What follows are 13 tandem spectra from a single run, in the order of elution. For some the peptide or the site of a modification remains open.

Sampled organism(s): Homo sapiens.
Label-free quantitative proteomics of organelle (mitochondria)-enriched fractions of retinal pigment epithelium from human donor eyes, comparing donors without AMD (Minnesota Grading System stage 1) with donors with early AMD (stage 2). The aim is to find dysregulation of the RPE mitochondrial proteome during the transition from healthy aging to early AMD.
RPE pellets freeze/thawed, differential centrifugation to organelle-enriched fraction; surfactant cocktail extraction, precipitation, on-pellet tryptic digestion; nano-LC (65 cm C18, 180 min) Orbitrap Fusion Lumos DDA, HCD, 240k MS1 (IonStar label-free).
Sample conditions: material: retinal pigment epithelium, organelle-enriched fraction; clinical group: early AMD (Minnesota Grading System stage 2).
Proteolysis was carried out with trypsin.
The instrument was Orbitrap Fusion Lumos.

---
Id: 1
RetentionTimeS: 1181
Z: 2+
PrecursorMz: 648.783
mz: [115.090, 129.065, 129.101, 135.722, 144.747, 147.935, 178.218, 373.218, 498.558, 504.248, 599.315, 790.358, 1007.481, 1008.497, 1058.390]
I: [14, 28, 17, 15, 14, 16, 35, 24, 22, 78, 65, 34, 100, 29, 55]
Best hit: EC[+57.0215]PSSHPEPTR
Est. probability: 0.90
Explained peaks:
373.218: y3
504.248: y9^2
599.315: y5
1007.481: y9

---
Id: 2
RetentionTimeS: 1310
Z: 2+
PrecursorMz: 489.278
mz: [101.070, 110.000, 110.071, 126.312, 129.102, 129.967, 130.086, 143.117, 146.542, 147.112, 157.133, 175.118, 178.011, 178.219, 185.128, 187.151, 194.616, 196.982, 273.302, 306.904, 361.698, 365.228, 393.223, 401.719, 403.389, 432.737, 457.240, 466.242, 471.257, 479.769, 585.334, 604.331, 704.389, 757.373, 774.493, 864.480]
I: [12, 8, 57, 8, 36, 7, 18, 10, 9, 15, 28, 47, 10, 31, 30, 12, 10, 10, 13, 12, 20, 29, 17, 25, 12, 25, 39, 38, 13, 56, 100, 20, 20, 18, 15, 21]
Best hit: IAAHPNVQK
Est. probability: 0.99
Explained peaks:
101.070: immonium Q
110.071: immonium H
129.102: y1-H2O
130.086: y1-NH3
147.112: y1
157.133: a2
185.128: b2
361.698: y6^2
365.228: a4
393.223: b4
432.737: y8^2
471.257: y4-NH3
585.334: y5

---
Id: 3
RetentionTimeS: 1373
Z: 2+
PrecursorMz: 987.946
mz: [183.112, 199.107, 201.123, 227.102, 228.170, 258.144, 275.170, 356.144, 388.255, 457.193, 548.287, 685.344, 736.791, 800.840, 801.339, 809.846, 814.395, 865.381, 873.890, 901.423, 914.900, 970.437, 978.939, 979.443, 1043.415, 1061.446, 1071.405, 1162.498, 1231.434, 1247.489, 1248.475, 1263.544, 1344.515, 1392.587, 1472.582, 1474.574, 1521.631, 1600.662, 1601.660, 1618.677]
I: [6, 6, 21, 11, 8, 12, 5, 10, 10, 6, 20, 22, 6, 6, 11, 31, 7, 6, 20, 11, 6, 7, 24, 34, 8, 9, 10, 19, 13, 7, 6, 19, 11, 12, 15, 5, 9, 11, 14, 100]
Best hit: EVKPEETTC[+57.0215]SEHC[+57.0215]LQK
Est. probability: 0.99
Explained peaks:
199.107: internal-PE-CO
201.123: a2
227.102: internal-PE
228.170: internal-VK
258.144: y2-NH3
275.170: y2
356.144: internal-PEE
388.255: y3
457.193: internal-PEET
548.287: y4
685.344: y5
800.840: y13-H2O^2
801.339: y13-NH3^2
809.846: y13^2
814.395: y6
865.381: y14-NH3^2
873.890: y14^2
901.423: y7
914.900: b15^2
978.939: prec-H2O^2
979.443: prec-NH3^2
1061.446: y8
1162.498: y9
1263.544: y10
1392.587: y11
1521.631: y12
1600.662: y13-H2O
1601.660: y13-NH3
1618.677: y13

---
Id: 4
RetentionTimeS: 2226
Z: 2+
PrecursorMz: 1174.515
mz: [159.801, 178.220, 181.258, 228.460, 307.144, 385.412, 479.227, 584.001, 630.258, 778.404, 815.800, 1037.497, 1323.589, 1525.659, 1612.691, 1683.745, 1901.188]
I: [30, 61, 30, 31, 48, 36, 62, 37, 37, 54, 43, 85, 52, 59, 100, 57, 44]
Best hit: GGSYTQAASSDSAQGSDVSLTAC[+57.0215]K
Est. probability: 0.90
Explained peaks:
307.144: y2
479.227: y4
778.404: y7
1037.497: y10
1525.659: y15
1612.691: y16
1683.745: y17

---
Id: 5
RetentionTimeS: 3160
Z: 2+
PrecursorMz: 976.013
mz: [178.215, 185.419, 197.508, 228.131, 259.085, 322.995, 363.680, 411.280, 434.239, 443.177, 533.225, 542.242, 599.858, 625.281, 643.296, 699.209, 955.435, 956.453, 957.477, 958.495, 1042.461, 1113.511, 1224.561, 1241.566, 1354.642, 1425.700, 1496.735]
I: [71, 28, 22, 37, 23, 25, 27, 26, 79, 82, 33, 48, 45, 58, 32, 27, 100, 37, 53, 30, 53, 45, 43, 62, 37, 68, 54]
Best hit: KVQVAALQASPPLDQDDR
Est. probability: 0.90
Explained peaks:
533.225: y4
955.435: y8
1042.461: y9
1113.511: y10
1224.561: y11-NH3
1241.566: y11
1354.642: y12
1425.700: y13
1496.735: y14

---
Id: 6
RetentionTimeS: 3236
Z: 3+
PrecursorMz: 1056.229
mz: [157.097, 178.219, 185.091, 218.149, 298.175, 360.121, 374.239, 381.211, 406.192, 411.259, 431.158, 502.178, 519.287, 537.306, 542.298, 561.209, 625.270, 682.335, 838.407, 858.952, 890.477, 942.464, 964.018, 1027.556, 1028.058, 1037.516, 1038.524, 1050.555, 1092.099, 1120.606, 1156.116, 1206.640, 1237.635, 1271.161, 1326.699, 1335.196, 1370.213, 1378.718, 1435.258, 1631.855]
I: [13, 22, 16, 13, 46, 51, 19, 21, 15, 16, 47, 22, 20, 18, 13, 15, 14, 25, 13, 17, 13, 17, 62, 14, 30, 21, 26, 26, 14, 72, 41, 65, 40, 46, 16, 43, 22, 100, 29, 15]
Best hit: SPLLSQETAGQKPLSVHRPPTSGC[+57.0215]LGPVPR
Est. probability: 0.90
Explained peaks:
157.097: a2
185.091: b2
298.175: b3
411.259: b4
858.952: y16^2
964.018: y18^2
1028.058: y19^2
1050.555: prec-NH3^3
1092.099: y20^2
1120.606: y21^2
1156.116: y22^2
1206.640: y23^2
1237.635: y12
1271.161: y24^2
1326.699: y25-NH3^2
1335.196: y25^2
1370.213: y26-NH3^2
1378.718: y26^2
1435.258: y27^2

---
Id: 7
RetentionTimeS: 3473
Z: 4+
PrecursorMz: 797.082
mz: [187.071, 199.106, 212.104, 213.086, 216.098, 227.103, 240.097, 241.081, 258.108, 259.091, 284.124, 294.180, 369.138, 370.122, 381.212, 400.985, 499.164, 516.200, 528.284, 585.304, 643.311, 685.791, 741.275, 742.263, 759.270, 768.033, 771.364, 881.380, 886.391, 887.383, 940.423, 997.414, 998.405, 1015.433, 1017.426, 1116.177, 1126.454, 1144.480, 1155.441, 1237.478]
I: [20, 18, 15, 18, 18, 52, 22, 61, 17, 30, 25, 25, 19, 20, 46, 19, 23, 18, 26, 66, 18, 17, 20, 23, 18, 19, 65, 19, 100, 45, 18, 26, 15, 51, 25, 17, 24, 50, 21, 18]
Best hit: QEEEQDLDGEKGPSSEGPEEEDGEGFSFK
Est. probability: 0.90
Explained peaks:
187.071: internal-GE
199.106: internal-PE-CO
227.103: internal-PE
240.097: b2-H2O
241.081: b2-NH3
258.108: b2
259.091: internal-EE
284.124: internal-EGP
294.180: y2
369.138: b3-H2O
370.122: b3-NH3
381.212: y3
499.164: b4-NH3
516.200: b4
528.284: y4
585.304: y5
685.791: y12^2
741.275: b6-H2O
742.263: b6-NH3
759.270: b6
771.364: y7
886.391: y8
997.414: y9-H2O
998.405: y9-NH3
1015.433: y9
1126.454: y10-H2O
1144.480: y10
1155.441: b10-H2O

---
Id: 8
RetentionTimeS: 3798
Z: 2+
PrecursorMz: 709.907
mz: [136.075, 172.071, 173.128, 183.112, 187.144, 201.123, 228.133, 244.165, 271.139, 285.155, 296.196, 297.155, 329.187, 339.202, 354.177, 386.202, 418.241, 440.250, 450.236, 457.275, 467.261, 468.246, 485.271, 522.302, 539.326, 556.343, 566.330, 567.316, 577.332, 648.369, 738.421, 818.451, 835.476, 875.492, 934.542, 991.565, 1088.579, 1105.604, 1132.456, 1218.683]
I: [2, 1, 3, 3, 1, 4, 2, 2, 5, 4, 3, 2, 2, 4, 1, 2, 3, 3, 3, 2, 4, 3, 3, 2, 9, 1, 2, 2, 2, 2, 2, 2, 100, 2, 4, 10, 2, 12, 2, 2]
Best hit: VTLNGVPAQPLGPR
Est. probability: 0.99
Explained peaks:
172.071: internal-NG
173.128: a2
183.112: b2-H2O
201.123: b2
228.133: internal-LN
271.139: internal-NGV
285.155: internal-LNG
296.196: b3-H2O
297.155: internal-PAQ
329.187: y3
339.202: internal-QPL
386.202: internal-TLNG
418.241: y8^2
457.275: a5
467.261: b5-H2O
468.246: b5-NH3
485.271: b5
522.302: y5-NH3
539.326: y5
566.330: b6-H2O
567.316: b6-NH3
738.421: y7
818.451: y8-NH3
835.476: y8
934.542: y9
991.565: y10
1088.579: y11-NH3
1105.604: y11
1218.683: y12

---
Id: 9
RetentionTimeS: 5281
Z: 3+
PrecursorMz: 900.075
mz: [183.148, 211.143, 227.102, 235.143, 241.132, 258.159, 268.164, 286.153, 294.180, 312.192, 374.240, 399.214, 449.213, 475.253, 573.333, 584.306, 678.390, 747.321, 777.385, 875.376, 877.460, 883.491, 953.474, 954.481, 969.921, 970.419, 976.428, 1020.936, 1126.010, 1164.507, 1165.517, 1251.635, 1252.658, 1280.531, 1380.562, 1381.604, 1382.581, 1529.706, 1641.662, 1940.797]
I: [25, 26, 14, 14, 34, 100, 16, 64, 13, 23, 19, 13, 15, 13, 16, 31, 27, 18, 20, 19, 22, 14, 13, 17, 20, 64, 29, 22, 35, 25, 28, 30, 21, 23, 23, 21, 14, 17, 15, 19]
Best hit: WVYPLTPEANFTDSTTQSC[+57.0215]THSR
Est. probability: 0.90
Explained peaks:
258.159: a2
286.153: b2
294.180: internal-PLT-H2O
312.192: internal-PLT
399.214: y3
449.213: b3
475.253: internal-YPLT
747.321: y6
875.376: y7
969.921: y17^2
976.428: y8
1164.507: y10
1165.517: y10 13C
1380.562: y12
1641.662: y14

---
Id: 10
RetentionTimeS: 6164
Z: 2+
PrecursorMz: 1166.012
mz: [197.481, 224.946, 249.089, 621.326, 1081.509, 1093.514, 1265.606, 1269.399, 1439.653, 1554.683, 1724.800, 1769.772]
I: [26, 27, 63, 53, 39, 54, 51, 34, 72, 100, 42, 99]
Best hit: EGSGFEGLDSSTASSMELEELR
Est. probability: 0.60
Explained peaks:
1093.514: y9
1265.606: y11
1439.653: y13
1554.683: y14
1724.800: y16

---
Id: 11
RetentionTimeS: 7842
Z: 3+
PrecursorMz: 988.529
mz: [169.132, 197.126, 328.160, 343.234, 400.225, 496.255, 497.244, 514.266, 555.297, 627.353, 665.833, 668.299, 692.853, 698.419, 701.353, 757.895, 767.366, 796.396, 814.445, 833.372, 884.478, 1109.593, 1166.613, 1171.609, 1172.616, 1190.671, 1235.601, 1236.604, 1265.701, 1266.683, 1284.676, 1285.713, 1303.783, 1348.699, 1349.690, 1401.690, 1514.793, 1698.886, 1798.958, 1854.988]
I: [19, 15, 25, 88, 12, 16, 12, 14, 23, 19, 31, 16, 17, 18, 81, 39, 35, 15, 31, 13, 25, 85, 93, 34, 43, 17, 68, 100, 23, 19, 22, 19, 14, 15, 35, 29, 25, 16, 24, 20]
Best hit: EDVEYRPLTLNALLAVGPGAGEAQGVPVK
Est. probability: 0.90
Explained peaks:
169.132: internal-VP-CO
197.126: internal-VP
343.234: y3
555.297: y12^2
665.833: b11^2
698.419: y7
701.353: b12^2
757.895: b13^2
814.445: b14^2
884.478: y9
1109.593: y12
1166.613: y13
1265.701: y14
1401.690: b12
1514.793: b13
1698.886: b15
1854.988: b17

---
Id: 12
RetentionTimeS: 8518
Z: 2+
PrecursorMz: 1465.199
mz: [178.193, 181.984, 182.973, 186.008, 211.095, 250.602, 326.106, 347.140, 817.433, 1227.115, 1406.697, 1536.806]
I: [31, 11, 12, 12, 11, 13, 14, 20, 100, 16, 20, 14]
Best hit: MQSLVQWGLDSYDYLQNAPPGFFPR
Est. probability: 0.60
Explained peaks:
347.140: b3
817.433: y7
1406.697: y12

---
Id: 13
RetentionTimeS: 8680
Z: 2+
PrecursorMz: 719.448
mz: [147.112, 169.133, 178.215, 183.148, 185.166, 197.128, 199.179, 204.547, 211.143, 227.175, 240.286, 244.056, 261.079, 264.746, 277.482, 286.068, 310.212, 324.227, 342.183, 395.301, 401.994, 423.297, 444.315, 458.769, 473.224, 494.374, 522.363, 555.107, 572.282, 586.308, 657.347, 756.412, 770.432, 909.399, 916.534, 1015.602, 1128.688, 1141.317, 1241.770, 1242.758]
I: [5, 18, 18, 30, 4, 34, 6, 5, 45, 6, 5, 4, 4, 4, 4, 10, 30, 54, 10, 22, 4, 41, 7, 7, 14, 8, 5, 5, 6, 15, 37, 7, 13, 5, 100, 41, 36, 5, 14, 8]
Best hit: VPIIVPIMMLAIK
Est. probability: 0.99
Explained peaks:
147.112: y1
169.133: a2
183.148: internal-PI-CO
197.128: b2
199.179: internal-II-CO
211.143: internal-PI
227.175: internal-II
310.212: b3
324.227: internal-PII
342.183: internal-PIM
395.301: a4
423.297: b4
444.315: y4
458.769: y8^2
473.224: internal-PIMM
522.363: b5
586.308: internal-PIMML
657.347: internal-PIMMLA
916.534: y8
1015.602: y9
1128.688: y10
1241.770: y11